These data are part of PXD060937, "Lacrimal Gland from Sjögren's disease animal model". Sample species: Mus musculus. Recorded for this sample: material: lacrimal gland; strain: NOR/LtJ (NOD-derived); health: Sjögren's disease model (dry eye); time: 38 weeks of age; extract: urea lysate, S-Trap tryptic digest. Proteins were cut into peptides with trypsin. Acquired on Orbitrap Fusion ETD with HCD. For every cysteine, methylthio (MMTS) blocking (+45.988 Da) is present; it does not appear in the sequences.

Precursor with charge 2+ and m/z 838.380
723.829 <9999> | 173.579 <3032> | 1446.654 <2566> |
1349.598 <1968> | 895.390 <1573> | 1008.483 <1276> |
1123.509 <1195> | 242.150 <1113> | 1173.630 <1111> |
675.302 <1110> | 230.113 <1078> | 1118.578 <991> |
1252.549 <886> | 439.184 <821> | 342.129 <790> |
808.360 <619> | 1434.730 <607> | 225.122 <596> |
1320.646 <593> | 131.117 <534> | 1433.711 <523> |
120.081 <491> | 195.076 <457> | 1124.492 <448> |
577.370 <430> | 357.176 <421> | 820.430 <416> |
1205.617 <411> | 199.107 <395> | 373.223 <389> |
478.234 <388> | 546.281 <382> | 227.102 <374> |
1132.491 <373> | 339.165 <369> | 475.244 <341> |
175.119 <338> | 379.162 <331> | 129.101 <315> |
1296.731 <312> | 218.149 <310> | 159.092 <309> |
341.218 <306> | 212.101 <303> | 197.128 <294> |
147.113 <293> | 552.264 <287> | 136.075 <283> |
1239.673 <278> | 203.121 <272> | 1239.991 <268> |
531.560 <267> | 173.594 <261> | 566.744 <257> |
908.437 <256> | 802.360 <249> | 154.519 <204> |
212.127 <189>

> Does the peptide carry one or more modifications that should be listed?
The answer is no.

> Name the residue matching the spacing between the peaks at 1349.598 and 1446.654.
With a residue mass of 97.053, proline (P) matches the gap of 97.056.

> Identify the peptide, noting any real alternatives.
TQPPEDISCIAWNR (confidence 99%)

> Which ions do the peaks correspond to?
y12^2 at 723.829; y12 at 1446.654; y11 at 1349.598; y7 at 895.390; y8 at 1008.483; y9 at 1123.509; y11^2 at 675.302; b2 at 230.113; y10 at 1252.549; internal PPED at 439.184; internal PED at 342.129; y6 at 808.360; internal PE-CO at 199.107; y4 at 546.281; internal PE at 227.102; y3 at 475.244; y1 at 175.119; W immonium at 159.092; b2-H2O at 212.101; internal PPEDI at 552.264

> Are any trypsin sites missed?
Missed sites: 0.

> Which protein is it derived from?
Protein transport protein Sec31A (Sec31a, Q3UPL0), residues 165 to 178.

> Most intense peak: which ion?
The peak at m/z 723.829 is y12^2: the last 12 residues (PPEDISCIAWNR), charge 2+.

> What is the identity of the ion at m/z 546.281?
That peak, m/z 546.281, is y4: the last 4 residues (AWNR), charge 1+.